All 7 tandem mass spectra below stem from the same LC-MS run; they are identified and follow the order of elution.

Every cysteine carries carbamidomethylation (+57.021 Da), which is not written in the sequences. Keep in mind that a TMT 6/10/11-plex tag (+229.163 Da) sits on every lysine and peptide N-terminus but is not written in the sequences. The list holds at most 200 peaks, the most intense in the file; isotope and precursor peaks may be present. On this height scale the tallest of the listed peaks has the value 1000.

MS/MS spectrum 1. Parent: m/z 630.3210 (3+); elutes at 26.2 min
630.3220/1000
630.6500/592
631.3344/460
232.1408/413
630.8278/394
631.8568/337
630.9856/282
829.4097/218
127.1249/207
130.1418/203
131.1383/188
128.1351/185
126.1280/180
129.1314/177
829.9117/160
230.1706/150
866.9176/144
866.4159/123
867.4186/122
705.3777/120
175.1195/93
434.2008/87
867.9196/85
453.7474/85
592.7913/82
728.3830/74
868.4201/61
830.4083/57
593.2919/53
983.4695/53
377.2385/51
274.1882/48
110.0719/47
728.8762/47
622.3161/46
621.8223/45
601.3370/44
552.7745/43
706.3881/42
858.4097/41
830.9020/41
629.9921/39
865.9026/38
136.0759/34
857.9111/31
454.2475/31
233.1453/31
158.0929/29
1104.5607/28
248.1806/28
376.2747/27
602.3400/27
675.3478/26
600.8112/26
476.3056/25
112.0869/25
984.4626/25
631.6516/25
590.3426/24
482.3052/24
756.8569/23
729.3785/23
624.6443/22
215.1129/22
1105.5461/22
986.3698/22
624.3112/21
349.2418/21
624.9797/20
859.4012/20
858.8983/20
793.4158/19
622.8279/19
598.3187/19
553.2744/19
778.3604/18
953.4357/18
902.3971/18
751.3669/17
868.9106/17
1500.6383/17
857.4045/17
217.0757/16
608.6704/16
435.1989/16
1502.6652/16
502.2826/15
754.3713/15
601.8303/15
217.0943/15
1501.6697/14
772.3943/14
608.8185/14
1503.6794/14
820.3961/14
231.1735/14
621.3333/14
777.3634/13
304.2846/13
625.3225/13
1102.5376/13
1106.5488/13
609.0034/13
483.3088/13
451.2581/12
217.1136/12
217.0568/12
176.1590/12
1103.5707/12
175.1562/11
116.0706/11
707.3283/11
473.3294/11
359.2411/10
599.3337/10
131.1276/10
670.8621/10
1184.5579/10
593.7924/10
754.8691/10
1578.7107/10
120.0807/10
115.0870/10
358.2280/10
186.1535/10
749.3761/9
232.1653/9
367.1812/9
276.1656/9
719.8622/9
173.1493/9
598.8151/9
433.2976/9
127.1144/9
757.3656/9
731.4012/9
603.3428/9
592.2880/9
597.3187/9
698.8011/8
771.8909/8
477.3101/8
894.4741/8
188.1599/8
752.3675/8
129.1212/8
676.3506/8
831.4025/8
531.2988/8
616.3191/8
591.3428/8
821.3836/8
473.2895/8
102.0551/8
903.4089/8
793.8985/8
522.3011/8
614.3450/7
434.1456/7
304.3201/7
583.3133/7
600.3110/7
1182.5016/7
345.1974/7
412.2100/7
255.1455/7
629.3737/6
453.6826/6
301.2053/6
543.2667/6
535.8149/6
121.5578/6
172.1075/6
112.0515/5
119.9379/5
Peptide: FVNDYDKDSDGR
Match probability: 99%
Precursor error: +2.3 ppm
Order taken from the database: Y5-D6
Peak labels:
y1 175.1195
y2 232.1408
y4 434.2008
y6^2 453.7474
y8 1184.5579
y8^2 592.7913
y10^2 707.3283
y11^2 756.8569
b1 377.2385
b2 476.3056
b3 590.3426
b4 705.3777
b6 983.4695
b7^2 670.8621
b8^2 728.3830
b9^2 771.8909
b10^2 829.4097
b11^2 857.9111
y1-NH3 158.0929
y2-NH3 215.1129
y10-NH3^2 698.8011
b8-NH3^2 719.8622
b10-H2O^2 820.3961
a1 349.2418
parent-H2O^3 624.3112
parent^3 630.3220
int DK 473.2895
int DKDS 675.3478
Imm-R-NH3 112.0869
Imm-F 120.0807
Imm-Y 136.0759
tag ion 230.1706
tag reporter 126.1280
tag reporter 127.1249
tag reporter 128.1351
tag reporter 129.1314
tag reporter 130.1418
tag reporter 131.1383
tag ion isotope 231.1735
y2 isotope 233.1453
y6^2 isotope 454.2475
b2 isotope 477.3101
b3 isotope 591.3428
y8^2 isotope 593.2919
y8^2 2nd isotope 593.7924
parent-H2O^3 isotope 624.6443
parent-H2O^3 2nd isotope 624.9797
int DKDS isotope 676.3506
y11^2 isotope 757.3656
b9^2 isotope 772.3943
b10^2 isotope 829.9117
b10^2 2nd isotope 830.4083
b11^2 isotope 858.4097

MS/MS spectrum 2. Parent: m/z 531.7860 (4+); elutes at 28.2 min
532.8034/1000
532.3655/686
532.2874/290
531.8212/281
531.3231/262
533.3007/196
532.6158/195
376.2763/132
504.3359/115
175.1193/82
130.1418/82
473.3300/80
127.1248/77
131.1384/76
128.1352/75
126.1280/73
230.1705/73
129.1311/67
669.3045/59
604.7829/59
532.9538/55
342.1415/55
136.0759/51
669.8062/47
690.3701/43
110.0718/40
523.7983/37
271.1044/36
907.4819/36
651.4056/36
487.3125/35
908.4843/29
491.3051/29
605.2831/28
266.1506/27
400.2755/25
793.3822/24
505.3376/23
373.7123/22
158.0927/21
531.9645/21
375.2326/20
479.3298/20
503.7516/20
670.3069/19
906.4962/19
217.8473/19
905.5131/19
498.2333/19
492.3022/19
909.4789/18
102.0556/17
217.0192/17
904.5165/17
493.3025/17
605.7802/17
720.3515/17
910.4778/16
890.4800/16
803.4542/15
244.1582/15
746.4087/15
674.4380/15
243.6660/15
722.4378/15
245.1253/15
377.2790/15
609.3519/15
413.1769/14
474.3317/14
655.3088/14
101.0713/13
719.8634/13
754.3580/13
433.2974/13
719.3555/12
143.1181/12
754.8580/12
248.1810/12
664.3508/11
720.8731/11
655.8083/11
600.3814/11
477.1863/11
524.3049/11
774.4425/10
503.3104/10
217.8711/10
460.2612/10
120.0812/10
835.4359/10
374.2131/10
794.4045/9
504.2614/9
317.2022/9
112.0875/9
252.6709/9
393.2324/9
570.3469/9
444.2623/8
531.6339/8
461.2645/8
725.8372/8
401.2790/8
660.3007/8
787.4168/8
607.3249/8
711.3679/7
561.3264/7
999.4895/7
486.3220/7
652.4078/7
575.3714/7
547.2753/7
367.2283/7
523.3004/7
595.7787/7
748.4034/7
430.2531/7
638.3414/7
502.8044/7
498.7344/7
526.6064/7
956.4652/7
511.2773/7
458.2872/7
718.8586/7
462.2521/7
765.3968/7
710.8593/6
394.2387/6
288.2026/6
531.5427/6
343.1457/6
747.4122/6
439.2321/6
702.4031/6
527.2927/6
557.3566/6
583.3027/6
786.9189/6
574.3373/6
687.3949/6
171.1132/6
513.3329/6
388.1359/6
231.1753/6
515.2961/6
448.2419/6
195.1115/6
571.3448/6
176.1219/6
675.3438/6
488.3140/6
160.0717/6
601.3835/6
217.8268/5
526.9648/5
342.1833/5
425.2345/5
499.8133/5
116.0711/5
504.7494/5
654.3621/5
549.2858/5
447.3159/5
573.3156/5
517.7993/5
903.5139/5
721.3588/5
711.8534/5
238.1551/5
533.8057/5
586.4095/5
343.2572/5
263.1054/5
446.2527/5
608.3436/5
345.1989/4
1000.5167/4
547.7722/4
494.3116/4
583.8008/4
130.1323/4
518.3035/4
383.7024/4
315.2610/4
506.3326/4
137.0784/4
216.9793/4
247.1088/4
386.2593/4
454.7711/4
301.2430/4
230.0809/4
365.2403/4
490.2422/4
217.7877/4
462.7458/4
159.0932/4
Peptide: HIEHMESDELGLQK
Match probability: 99%
Precursor error: +2.9 ppm
Order taken from the database: I2-E3
Peak labels:
y1 376.2763
y2 504.3359
y2^2 252.6709
y4 674.4380
b1 367.2283
b3 609.3519
b4 746.4087
b4^2 373.7123
b5^2 439.2321
b6^2 503.7516
b7^2 547.2753
b8^2 604.7829
b9^2 669.3045
b10^2 725.8372
b11^2 754.3580
y2-H2O 486.3220
y2-NH3 487.3125
y2-NH3^2 244.1582
b8-H2O^2 595.7787
b9-H2O^2 660.3007
Imm-Q 101.0713
Imm-E 102.0556
Imm-H 110.0718
tag ion 230.1705
tag reporter 126.1280
tag reporter 127.1248
tag reporter 128.1352
tag reporter 129.1311
tag reporter 130.1323
tag reporter 130.1418
tag reporter 131.1384
tag ion isotope 231.1753
b4^2 isotope 374.2131
y1 isotope 377.2790
y2-NH3 isotope 488.3140
y2 isotope 505.3376
b7^2 isotope 547.7722
b8^2 isotope 605.2831
b8^2 2nd isotope 605.7802
b9^2 isotope 669.8062
b9^2 2nd isotope 670.3069
b4 isotope 747.4122
b11^2 isotope 754.8580

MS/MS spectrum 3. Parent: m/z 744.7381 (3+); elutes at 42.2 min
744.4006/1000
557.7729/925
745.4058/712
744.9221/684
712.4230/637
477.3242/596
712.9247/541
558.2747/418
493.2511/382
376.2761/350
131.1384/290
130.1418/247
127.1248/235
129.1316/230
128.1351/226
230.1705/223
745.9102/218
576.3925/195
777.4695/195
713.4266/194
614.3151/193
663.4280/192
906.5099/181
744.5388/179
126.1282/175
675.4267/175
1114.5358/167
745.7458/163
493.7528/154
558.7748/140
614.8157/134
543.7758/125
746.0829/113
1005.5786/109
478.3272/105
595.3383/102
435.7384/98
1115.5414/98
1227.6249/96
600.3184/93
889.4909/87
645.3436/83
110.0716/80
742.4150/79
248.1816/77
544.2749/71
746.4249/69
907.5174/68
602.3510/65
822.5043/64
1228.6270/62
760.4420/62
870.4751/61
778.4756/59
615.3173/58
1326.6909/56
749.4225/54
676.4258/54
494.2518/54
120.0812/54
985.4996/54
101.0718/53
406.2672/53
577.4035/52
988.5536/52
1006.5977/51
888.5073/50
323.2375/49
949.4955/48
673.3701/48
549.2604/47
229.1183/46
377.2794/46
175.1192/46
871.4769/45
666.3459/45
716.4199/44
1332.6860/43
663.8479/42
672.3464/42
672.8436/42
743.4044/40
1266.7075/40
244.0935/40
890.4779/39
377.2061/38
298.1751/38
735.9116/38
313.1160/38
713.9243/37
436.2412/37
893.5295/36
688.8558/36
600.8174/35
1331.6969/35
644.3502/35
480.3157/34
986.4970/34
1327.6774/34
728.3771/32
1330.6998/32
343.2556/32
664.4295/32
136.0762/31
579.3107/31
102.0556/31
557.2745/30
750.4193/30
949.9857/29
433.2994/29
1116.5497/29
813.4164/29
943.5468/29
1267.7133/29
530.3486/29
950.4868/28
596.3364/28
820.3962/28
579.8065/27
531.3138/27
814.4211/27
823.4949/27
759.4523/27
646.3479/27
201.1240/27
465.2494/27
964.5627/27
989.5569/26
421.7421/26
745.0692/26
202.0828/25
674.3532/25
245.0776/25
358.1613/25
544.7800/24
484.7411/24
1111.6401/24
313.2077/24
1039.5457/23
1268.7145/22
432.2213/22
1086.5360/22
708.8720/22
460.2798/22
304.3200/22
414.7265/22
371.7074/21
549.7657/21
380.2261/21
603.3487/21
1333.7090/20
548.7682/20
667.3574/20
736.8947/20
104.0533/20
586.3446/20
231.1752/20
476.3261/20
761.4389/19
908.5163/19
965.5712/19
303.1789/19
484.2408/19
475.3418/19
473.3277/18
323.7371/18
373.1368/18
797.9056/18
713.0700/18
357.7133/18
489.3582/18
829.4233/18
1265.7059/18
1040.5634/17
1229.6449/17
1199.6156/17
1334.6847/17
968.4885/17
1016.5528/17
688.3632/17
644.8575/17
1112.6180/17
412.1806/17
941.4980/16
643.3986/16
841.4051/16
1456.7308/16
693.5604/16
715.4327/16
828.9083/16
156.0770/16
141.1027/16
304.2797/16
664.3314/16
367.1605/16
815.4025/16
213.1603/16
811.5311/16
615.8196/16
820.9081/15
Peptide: LHDFQDEIVENSVTK
Match probability: 99%
Precursor error: +3.8 ppm
Order taken from the database: none
Peak labels:
y1 376.2761
y2 477.3242
y3 576.3925
y4 663.4280
y5 777.4695
y6 906.5099
y7 1005.5786
b1 343.2556
b2 480.3157
b3 595.3383
b3^2 298.1751
b4 742.4150
b4^2 371.7074
b5 870.4751
b5^2 435.7384
b6 985.4996
b6^2 493.2511
b7 1114.5358
b7^2 557.7729
b8 1227.6249
b8^2 614.3151
b9 1326.6909
b9^2 663.8479
b10^2 728.3771
b12^2 828.9083
y5-H2O 759.4523
y5-NH3 760.4420
y6-H2O 888.5073
y6-NH3 889.4909
y7-NH3 988.5536
y11-H2O^2 736.8947
b6-H2O^2 484.2408
b6-NH3^2 484.7411
b7-H2O^2 548.7682
b7-NH3^2 549.2604
b12-NH3^2 820.3962
int VT 201.1240
int NS 202.0828
int IV 213.1603
int VE 229.1183
int QD 244.0935
int DE 245.0776
int DEI 358.1613
int QDE 373.1368
Imm-Q 101.0718
Imm-E 102.0556
Imm-H 110.0716
Imm-F 120.0812
tag ion 230.1705
tag reporter 126.1282
tag reporter 127.1248
tag reporter 128.1351
tag reporter 129.1316
tag reporter 130.1418
tag reporter 131.1384
tag ion isotope 231.1752
y1 isotope 377.2794
b5^2 isotope 436.2412
y2 isotope 478.3272
b6^2 isotope 493.7528
b6^2 2nd isotope 494.2518
b7-NH3^2 isotope 549.7657
b7^2 isotope 558.2747
b7^2 2nd isotope 558.7748
b3 isotope 596.3364
b8^2 isotope 614.8157
b8^2 2nd isotope 615.3173
b8^2 3rd isotope 615.8196
y4 isotope 664.4295
y5-NH3 isotope 761.4389
y5 isotope 778.4756
b5 isotope 871.4769
y6 isotope 907.5174
y6 2nd isotope 908.5163
b6 isotope 986.4970
y7-NH3 isotope 989.5569
b7 isotope 1115.5414
b7 2nd isotope 1116.5497
b8 isotope 1228.6270
Probably co-isolated: M[Oxidation]FAAFPTTK, 2+, precursor 744.42. Ions: b4 666.3459, y4 675.4267, b5 813.4164, y6 893.5295, y7 964.5627, y8 1111.6401

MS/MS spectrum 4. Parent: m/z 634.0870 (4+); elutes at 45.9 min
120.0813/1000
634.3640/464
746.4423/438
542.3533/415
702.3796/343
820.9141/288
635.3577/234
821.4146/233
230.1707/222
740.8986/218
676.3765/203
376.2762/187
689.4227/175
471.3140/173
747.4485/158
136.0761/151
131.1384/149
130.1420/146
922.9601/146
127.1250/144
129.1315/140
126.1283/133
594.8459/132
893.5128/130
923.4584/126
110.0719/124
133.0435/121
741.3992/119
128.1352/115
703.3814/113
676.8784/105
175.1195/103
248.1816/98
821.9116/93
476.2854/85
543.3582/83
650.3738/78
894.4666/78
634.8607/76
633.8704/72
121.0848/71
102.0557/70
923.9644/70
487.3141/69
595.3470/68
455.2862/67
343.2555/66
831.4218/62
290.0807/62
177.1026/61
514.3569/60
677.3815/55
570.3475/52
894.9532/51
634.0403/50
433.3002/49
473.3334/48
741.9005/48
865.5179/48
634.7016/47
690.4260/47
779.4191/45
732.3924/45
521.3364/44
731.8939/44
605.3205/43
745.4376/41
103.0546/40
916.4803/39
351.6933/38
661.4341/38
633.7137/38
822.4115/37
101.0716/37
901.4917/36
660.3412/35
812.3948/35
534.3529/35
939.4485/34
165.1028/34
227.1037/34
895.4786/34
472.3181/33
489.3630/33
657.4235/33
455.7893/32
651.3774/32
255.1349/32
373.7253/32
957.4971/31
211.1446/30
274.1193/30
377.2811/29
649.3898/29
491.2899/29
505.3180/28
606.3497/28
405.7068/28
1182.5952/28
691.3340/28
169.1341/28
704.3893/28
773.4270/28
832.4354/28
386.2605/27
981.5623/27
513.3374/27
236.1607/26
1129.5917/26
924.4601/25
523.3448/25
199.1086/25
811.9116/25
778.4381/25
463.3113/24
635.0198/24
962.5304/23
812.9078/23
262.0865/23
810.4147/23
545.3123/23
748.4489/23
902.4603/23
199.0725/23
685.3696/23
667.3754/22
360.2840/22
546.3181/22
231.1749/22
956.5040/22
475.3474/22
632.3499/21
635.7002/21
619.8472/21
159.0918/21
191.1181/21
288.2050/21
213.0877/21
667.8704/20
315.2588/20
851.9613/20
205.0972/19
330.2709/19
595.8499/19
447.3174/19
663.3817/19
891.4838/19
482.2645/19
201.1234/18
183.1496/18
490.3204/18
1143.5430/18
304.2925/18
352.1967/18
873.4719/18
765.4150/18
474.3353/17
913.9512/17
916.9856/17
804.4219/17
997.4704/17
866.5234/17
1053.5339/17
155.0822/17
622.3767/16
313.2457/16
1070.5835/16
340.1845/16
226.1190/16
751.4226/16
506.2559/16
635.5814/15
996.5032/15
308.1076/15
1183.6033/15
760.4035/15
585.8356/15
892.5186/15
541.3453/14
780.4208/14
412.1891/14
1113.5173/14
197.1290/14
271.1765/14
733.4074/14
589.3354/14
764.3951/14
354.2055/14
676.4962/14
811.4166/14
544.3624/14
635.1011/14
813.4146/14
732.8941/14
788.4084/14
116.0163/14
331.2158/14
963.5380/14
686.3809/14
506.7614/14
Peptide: LQAFGFCEYKEPESTLR
Match probability: 99%
Precursor error: +4.0 ppm
Order taken from the database: P12-E13, S14-T15
Peak labels:
y1 175.1195
y2 288.2050
y4 476.2854
y6 702.3796
y6^2 351.6933
y7 831.4218
y8^2 594.8459
y9^2 676.3765
y10^2 740.8986
y11^2 820.9141
y13^2 922.9601
y14^2 996.5032
b1 343.2555
b2 471.3140
b3 542.3533
b4 689.4227
b5 746.4423
b6 893.5128
b7 1053.5339
b8 1182.5952
b10^2 851.9613
b11^2 916.4803
y2-NH3 271.1765
y8-H2O^2 585.8356
y9-H2O^2 667.3754
y10-H2O^2 731.8939
y10-NH3^2 732.3924
y11-H2O^2 811.9116
y11-NH3^2 812.3948
y13-H2O^2 913.9512
a1 315.2588
a3 514.3569
a6 865.5179
int FG-CO 177.1026
int EP-CO 199.1086
int FG 205.0972
int EP 227.1037
int CE-CO 262.0865
int CE 290.0807
int FC 308.1076
int EYK 650.3738
int EYKE 779.4191
Imm-Q 101.0716
Imm-E 102.0557
Imm-F 120.0813
Imm-C(cam) 133.0435
Imm-Y 136.0761
tag ion 230.1707
tag reporter 126.1283
tag reporter 127.1250
tag reporter 128.1352
tag reporter 129.1315
tag reporter 130.1420
tag reporter 131.1384
Imm-F isotope 121.0848
tag ion isotope 231.1749
y6^2 isotope 352.1967
b2 isotope 472.3181
b3 isotope 543.3582
b3 2nd isotope 544.3624
y8^2 isotope 595.3470
y8^2 2nd isotope 595.8499
int EYK isotope 651.3774
y9^2 isotope 676.8784
y9^2 2nd isotope 677.3815
b4 isotope 690.4260
y6 isotope 703.3814
y6 2nd isotope 704.3893
y10-NH3^2 isotope 732.8941
y10^2 isotope 741.3992
y10^2 2nd isotope 741.9005
b5 isotope 747.4485
b5 2nd isotope 748.4489
int EYKE isotope 780.4208
y11^2 isotope 821.4146
y11^2 2nd isotope 821.9116
y11^2 3rd isotope 822.4115
a6 isotope 866.5234
b11^2 isotope 916.9856
y13^2 isotope 923.4584
y13^2 2nd isotope 923.9644
y13^2 3rd isotope 924.4601
b8 isotope 1183.6033

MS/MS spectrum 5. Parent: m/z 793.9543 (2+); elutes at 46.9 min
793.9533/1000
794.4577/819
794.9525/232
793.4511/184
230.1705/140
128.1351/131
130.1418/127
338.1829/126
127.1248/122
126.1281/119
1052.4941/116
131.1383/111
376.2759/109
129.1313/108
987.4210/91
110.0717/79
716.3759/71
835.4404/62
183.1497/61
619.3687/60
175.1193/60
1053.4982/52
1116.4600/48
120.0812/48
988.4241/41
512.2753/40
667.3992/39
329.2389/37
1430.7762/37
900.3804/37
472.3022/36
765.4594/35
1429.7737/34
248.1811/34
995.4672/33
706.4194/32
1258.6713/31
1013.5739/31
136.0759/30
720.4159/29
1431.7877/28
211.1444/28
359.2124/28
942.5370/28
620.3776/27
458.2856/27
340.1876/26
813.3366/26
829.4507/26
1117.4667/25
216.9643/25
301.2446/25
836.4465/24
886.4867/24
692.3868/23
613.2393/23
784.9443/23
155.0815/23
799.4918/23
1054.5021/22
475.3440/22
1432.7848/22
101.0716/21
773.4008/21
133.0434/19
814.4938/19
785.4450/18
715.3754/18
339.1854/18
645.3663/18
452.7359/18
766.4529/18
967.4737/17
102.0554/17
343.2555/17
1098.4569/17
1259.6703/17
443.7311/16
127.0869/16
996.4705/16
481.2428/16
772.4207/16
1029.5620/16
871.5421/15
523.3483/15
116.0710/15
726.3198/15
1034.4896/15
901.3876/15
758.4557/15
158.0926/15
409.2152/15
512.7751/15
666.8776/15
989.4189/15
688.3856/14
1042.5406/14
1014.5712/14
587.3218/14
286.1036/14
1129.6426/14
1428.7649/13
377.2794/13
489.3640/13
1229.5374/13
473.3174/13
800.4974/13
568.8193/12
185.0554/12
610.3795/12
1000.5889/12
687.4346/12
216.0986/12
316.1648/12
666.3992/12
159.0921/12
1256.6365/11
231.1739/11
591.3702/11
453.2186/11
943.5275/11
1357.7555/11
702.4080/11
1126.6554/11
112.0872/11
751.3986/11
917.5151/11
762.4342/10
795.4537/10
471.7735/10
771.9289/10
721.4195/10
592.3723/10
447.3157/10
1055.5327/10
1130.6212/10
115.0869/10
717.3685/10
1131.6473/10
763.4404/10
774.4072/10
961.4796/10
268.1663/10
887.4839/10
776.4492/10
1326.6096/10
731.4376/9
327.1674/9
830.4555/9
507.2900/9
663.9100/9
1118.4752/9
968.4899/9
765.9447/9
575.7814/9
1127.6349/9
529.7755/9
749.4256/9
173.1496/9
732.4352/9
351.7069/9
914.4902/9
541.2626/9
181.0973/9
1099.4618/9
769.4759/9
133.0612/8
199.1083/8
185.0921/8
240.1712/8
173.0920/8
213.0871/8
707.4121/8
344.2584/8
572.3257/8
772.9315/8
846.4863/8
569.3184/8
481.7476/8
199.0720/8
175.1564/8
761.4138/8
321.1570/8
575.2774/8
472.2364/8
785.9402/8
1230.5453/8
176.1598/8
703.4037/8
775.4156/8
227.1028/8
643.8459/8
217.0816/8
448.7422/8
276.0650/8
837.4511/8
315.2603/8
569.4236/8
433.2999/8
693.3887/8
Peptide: VEEELLALQTGR
Match probability: 99%
Precursor error: +3.9 ppm
Order taken from the database: Q9-G11
Peak labels:
y1 175.1193
y6 645.3663
y7 758.4557
y8 871.5421
y9 1000.5889
y10 1129.6426
y11 1258.6713
b1 329.2389
b2 458.2856
b3 587.3218
b4 716.3759
b5 829.4507
b6 942.5370
b7 1013.5739
b8 1126.6554
y1-NH3 158.0926
y3-NH3 316.1648
a1 301.2446
parent-H2O^2 784.9443
parent^2 793.9533
Imm-Q 101.0716
Imm-E 102.0554
Imm-R-NH3 112.0872
tag ion 230.1705
tag reporter 126.1281
tag reporter 127.1248
tag reporter 128.1351
tag reporter 129.1313
tag reporter 130.1418
tag reporter 131.1383
tag ion isotope 231.1739
parent-H2O^2 isotope 785.4450
parent-H2O^2 2nd isotope 785.9402
parent^2 isotope 794.4577
parent^2 2nd isotope 794.9525
parent^2 3rd isotope 795.4537
b5 isotope 830.4555
b7 isotope 1014.5712
y11 isotope 1259.6703
Probably co-isolated: ELFTDCGPLESSSLCDYR, 3+, precursor 793.37. Ions: y2 338.1829, y4 613.2393, b3 619.3687, b4 720.4159, b5 835.4404, y8 987.4210, b6 995.4672, b7 1052.4941, y9 1116.4600, y11 1326.6096

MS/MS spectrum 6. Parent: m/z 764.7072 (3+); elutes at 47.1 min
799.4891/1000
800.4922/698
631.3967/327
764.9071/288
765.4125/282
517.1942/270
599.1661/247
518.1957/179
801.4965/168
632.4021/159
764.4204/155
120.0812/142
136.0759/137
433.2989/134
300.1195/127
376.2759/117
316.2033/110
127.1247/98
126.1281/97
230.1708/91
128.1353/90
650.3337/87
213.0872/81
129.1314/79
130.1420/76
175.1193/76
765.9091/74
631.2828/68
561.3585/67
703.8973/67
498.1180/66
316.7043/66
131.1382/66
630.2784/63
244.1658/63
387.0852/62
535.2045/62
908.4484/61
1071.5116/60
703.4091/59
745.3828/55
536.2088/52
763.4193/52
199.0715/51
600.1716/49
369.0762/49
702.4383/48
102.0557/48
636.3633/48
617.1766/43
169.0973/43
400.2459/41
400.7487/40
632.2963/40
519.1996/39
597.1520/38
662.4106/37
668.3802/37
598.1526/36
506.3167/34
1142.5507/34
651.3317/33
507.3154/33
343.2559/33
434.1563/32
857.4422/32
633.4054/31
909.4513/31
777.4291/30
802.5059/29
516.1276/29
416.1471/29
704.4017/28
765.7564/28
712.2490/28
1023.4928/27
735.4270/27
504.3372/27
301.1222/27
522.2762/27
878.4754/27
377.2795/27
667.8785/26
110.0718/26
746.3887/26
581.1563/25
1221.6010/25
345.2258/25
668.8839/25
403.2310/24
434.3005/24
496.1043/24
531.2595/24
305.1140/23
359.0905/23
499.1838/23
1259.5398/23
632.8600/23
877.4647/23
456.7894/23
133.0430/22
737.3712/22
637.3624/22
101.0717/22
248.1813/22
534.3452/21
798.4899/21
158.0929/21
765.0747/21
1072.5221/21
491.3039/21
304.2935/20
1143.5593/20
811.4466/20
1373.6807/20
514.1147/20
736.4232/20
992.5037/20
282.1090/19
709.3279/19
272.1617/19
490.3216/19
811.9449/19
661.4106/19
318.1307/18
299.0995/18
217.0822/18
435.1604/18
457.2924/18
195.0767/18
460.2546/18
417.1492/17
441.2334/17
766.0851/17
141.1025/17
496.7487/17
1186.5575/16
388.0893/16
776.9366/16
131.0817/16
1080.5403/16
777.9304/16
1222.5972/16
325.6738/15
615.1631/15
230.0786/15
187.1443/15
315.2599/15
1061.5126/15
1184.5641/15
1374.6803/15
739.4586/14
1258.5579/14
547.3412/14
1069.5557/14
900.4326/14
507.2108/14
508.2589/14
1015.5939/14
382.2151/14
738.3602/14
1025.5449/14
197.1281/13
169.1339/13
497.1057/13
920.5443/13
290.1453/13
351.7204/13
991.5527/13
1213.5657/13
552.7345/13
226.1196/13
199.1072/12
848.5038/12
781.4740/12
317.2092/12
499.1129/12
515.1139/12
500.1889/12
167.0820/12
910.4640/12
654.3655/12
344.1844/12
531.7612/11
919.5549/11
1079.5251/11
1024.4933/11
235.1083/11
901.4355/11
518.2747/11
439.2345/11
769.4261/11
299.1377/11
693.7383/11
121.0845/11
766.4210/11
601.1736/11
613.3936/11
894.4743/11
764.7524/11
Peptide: EYQLNDSAAYYLNDLDR
Match probability: 90%
Precursor error: +3.9 ppm
Order taken from the database: E1-Y2, L4-N5, D6-S7, N13-D14
Peak labels:
y1 175.1193
y2 290.1453
y3 403.2310
y5 632.2963
y6 745.3828
y7 908.4484
y8 1071.5116
y9 1142.5507
b2 522.2762
b3 650.3337
b5 877.4647
b7 1079.5251
b9 1221.6010
y1-NH3 158.0929
b7-H2O 1061.5126
Imm-Q 101.0717
Imm-E 102.0557
Imm-Y 136.0759
tag ion 230.1708
tag reporter 126.1281
tag reporter 127.1247
tag reporter 128.1353
tag reporter 129.1314
tag reporter 130.1420
tag reporter 131.1382
b3 isotope 651.3317
y6 isotope 746.3887
y7 isotope 909.4513
y8 isotope 1072.5221
y9 isotope 1143.5593
b9 isotope 1222.5972

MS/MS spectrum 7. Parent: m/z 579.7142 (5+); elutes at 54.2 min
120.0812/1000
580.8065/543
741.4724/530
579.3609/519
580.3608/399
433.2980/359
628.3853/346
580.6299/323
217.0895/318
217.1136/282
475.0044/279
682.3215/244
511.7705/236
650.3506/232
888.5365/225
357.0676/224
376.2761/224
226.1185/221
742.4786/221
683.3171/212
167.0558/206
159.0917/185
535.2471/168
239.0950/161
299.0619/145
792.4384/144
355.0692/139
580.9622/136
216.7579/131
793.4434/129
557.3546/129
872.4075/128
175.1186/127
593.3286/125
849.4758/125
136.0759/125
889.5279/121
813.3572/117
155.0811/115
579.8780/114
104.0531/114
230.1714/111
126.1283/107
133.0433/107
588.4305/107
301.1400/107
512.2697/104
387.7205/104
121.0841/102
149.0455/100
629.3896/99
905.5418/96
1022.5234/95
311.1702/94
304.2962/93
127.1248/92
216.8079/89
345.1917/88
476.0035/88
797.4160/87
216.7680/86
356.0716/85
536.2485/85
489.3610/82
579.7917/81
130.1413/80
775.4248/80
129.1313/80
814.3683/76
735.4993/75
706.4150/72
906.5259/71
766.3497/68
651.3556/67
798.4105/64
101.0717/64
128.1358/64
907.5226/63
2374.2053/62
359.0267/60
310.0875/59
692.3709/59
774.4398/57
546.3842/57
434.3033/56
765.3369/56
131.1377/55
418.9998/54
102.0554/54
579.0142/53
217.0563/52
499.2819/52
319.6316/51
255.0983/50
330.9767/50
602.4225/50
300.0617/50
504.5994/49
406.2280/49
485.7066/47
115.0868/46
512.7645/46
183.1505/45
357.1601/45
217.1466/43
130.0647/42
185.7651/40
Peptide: VLDALFPCVQGGTTAIPGAFGCGK
Match probability: 90%
Precursor error: +3.8 ppm
Order taken from the database: V1-D3, P7-I16, P17-A19
Peak labels:
y1 376.2761
y2 433.2980
y3 593.3286
y4 650.3506
y5 797.4160
y8 1022.5234
y8^2 511.7705
b3 557.3546
b4 628.3853
b5 741.4724
b6 888.5365
int PGA 226.1185
int PCV 357.1601
Imm-Q 101.0717
Imm-F 120.0812
Imm-C(cam) 133.0433
tag ion 230.1714
tag reporter 126.1283
tag reporter 127.1248
tag reporter 128.1358
tag reporter 129.1313
tag reporter 130.1413
tag reporter 131.1377
Imm-F isotope 121.0841
y2 isotope 434.3033
y8^2 isotope 512.2697
b4 isotope 629.3896
y4 isotope 651.3556
b5 isotope 742.4786

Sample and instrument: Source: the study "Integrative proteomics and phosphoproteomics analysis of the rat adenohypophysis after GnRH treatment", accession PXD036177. Sample organism: Rattus norvegicus. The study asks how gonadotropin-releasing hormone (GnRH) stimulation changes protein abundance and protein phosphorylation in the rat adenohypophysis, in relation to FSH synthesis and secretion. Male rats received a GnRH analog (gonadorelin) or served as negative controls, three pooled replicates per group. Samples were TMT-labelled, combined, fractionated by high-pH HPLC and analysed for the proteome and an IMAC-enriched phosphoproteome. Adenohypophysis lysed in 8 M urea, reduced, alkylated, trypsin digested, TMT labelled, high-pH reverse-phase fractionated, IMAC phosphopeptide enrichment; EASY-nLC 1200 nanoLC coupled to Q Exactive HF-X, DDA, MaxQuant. enzyme=trypsin. Ion dissociation was performed by HCD.